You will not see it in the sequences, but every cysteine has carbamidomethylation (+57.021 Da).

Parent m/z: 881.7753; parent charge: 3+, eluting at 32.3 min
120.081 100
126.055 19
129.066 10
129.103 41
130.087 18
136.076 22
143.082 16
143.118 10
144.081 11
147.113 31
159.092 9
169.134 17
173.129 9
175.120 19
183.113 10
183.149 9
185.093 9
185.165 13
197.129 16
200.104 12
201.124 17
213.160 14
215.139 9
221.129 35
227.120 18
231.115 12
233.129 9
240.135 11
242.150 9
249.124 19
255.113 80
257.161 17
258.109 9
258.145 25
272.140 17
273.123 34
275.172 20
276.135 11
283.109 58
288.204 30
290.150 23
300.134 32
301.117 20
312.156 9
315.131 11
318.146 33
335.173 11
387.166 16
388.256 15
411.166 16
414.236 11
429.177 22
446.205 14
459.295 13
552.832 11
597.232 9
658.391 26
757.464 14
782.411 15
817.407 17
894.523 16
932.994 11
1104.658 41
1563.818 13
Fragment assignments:
m/z 147.113: y(1)
m/z 275.172: y(2)
m/z 388.256: y(3)
m/z 459.295: y(4)
m/z 658.391: y(6)
m/z 757.464: y(7)
m/z 894.523: y(8)
m/z 1104.658: y(10)
m/z 552.832: y(10)^2+
m/z 1563.818: y(14)
m/z 782.411: y(14)^2+
m/z 932.994: y(17)^2+
m/z 318.146: b(2)
m/z 446.205: b(3)
m/z 129.103: y(1)-H2O
m/z 130.087: y(1)-NH3
m/z 257.161: y(2)-H2O
m/z 258.145: y(2)-NH3
m/z 300.134: b(2)-H2O
m/z 301.117: b(2)-NH3
m/z 429.177: b(3)-NH3
m/z 143.082: a(1)
m/z 290.150: a(2)
m/z 173.129: int. SL-CO
m/z 183.113: int. SL-H2O
m/z 200.104: int. QA
m/z 201.124: int. SL
m/z 221.129: int. FT-CO
m/z 231.115: int. FT-H2O
m/z 242.150: int. LQ
m/z 249.124: int. FT
m/z 258.109: int. QE
m/z 276.135: int. FQ
m/z 315.131: int. QAD
m/z 120.081: imm(F)
Rank 1: [Acetyl]-QFQADFTSLSDQEPLHVAQALQK (0.65)

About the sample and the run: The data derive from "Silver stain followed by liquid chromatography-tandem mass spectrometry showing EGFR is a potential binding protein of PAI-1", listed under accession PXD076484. The sample material stems from Homo sapiens. The protease here was trypsin. The mass spectrometer used was Q Exactive Plus, with HCD as the fragmentation method.